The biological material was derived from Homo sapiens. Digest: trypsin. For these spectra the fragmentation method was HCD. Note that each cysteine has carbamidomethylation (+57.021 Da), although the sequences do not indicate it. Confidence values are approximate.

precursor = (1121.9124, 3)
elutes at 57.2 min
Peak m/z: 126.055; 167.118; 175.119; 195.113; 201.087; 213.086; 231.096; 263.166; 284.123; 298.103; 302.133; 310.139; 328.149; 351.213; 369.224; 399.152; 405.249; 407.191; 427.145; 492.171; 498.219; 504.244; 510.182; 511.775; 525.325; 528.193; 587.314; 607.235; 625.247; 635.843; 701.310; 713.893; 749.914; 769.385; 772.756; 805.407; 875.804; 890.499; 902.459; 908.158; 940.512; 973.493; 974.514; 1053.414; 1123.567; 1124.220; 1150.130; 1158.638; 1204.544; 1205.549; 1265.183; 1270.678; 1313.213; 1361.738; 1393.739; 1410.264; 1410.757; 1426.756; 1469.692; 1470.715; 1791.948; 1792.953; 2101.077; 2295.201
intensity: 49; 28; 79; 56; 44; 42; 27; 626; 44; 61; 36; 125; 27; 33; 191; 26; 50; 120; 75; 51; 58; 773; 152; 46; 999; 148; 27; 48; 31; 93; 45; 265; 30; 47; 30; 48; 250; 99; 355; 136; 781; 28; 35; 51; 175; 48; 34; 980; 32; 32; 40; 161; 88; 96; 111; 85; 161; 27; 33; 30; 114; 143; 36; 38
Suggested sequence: QDAETPPPPDPPAPETLLAPPPLPSTPDPPRR (fairly high, 90%)
Mods: none; Chemical formula: C151H235N39O48; Monoisotopic mass: 3362.7147 Da; Intensity explained: 60%; Backbone bonds with an ion: 8 of 31; From protein: Proline and serine-rich protein 2 (PROSER2, Q86WR7); Location: 142-173; Protein's organism: Homo sapiens; Precursor neutral mass: 3362.715 Da; Order not shown by the fragments: Q1-T5, P8-D10, P11-A19, P20-L23, P24-D28, P29-R31
Matched peaks:
| m/z | ion |
|---|---|
| 167.118 | internal PP-CO |
| 175.119 | y1 |
| 195.113 | internal PP |
| 201.087 | internal AE |
| 213.086 | internal PD |
| 231.096 | internal ET |
| 263.166 | y4^2+ |
| 284.123 | internal AET-H2O |
| 298.103 | b3-NH3 |
| 302.133 | internal AET |
| 310.139 | internal PPD |
| 328.149 | internal ETP |
| 351.213 | internal PPR |
| 405.249 | internal PPPL |
| 407.191 | internal PPPD |
| 427.145 | b4-NH3 |
| 498.219 | internal PSTPD |
| 504.244 | internal PPPPD |
| 511.775 | y9^2+ |
| 525.325 | y4 |
| 528.193 | b5-NH3 |
| 625.247 | b6-NH3 |
| 713.893 | y13^2+ |
| 1150.130 | y22-NH3^2+ |
| 1158.638 | y22^2+ |
| 1313.213 | y25^2+ |
| 1361.738 | y26^2+ |
| 1410.264 | y27^2+ |
| 1410.757 | y27^2+ 13C |
| 1426.756 | y13 |